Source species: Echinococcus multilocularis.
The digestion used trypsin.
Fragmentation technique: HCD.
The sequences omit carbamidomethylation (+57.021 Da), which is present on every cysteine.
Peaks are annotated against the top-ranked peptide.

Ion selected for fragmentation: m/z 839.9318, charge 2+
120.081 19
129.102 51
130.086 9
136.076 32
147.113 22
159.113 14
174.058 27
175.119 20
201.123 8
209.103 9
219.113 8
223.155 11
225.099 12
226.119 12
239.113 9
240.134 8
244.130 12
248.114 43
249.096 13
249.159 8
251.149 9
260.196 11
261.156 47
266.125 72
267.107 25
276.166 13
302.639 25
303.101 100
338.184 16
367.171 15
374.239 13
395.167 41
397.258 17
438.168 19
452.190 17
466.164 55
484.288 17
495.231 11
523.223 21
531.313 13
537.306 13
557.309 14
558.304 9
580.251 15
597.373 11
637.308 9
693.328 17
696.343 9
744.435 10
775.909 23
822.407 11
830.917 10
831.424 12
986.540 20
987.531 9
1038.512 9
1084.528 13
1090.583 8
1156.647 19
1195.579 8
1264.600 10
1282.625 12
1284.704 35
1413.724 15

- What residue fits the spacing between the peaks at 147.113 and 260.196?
  Measured gap 113.083 versus residue mass 113.084: a match to leucine or isoleucine (L/I).

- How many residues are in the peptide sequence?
  Its length is 17 residues.

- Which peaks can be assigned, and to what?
  y1 +K 147.113 | y2 +I 260.196 | y3 +H 397.258 | y4 +S 484.288 | y5 +L 597.373 | y6 +F 744.435 | y9 +GNA 986.540 | y11 +GL 1156.647 | y13 +GA 1284.704 | y15^2 +HE 775.909 | b3 +GAH 266.125 | b4 +E 395.167 | b5 +G 452.190 | b6 +A 523.223 | b7 +G 580.251 | b8 +L 693.328 | b13 1195.579 | b14 +S 1282.625 | y1-H2O 129.102 | y1-NH3 130.086 | b3-H2O 248.114 | b14-H2O 1264.600 | a4 367.171 | a6 495.231 | precursor-NH3^2 831.424 | int LS 201.123 | int AH 209.103 | int AF 219.113 | int HI-CO 223.155 | int SH 225.099 | int HE-CO 239.113 | int HE-H2O 249.096 | int HI 251.149 | int HE 267.107 | int LSH 338.184 | imm F 120.081

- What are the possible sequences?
  1. GAHEGAGLGNAFLSHIK [high, 90%]

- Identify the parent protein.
  Obg-like ATPase 1 (A0A068Y7Q6), residues 117 to 133.